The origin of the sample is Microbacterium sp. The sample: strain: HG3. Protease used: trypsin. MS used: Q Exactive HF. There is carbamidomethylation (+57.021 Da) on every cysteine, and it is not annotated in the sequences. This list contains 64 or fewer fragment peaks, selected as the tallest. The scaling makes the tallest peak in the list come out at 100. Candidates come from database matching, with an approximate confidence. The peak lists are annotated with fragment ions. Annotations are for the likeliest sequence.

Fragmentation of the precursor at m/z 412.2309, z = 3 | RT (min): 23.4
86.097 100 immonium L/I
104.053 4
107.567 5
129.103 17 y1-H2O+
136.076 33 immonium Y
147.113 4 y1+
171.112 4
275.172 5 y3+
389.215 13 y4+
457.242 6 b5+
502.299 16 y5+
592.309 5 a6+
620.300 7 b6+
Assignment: KVDGGYILNGAK
P(correct): 99%
Elemental formula: C55H91N15O17; Calculated monoisotopic mass: 1233.6717 Da; Explained intensity: 94%; Observed mass: 1233.671 Da